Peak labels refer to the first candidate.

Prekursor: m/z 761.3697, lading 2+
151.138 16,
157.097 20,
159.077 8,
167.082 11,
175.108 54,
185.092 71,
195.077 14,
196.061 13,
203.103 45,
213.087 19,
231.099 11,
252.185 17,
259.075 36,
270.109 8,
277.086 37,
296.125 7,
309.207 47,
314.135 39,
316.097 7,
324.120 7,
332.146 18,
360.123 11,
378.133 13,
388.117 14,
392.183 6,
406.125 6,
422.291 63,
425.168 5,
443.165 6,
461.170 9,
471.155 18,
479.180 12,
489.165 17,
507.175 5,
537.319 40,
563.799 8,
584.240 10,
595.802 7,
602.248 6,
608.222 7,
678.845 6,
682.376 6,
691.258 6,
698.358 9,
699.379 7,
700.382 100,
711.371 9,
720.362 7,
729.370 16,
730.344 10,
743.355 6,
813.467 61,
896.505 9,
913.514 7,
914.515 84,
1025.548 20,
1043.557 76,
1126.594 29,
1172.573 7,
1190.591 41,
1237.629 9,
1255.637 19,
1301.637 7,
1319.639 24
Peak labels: 151.138 [y1 +K[+4.0251]], 252.185 [y2 +T], 309.207 [y3 +G], 422.291 [y4 +L], 537.319 [y5 +D], 700.382 [y6 +Y], 813.467 [y7 +I], 914.515 [y8 +T], 1043.557 [y9 +E], 1190.591 [y10 +M[+15.9949]], 595.802 [y10²⁺], 1319.639 [y11 +E], 203.103 [b2 +TT], 332.146 [b3 +E], 479.180 [b4 +M[+15.9949]], 608.222 [b5 +E], 682.376 [y6-H2O], 896.505 [y8-H2O], 1025.548 [y9-H2O], 1126.594 [y10-CH4SO], 1172.573 [y10-H2O], 563.799 [y10-CH4SO²⁺], 1255.637 [y11-CH4SO], 185.092 [b2-H2O], 314.135 [b3-H2O], 461.170 [b4-H2O], 691.258 [b6-H2O], 175.108 [a2], 729.370 [prec-CH4SO²⁺], 159.077 [int(GT)], 213.087 [int(TE-H2O)], 231.099 [int(TE)], 259.075 [int(EM[+15.9949]-H2O)], 277.086 [int(EM[+15.9949])], 360.123 [int(TEM[+15.9949]-H2O)], 378.133 [int(TEM[+15.9949])], 388.117 [int(EM[+15.9949]E-H2O)], 392.183 [int(IYD)], 406.125 [int(EM[+15.9949]E)], 507.175 [int(TEM[+15.9949]E)]
Candidate sequences:
#1 TTEM[+15.9949]ETIYDLGTK[+4.0251]: 0.99
PTMs: oxidation on M4 and a SILAC label on K13
Theoretical neutral mass: 1520.7218 Da
Error: +2.0 ppm
Intensity explained: 83%
Precursor neutral mass: 1520.725 Da
Stretches of unproven order: none

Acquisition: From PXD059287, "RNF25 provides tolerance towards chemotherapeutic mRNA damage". The biological source of the sample is Homo sapiens. Sample details: strain: HAP1; material: cells; dose: 5 µM; time: 4 hours; extract: diGly (ubiquitin remnant) peptide enrichment. Peptides were produced with trypsin as the protease. Peptides were fragmented with HCD and the spectra were recorded on Q Exactive Plus.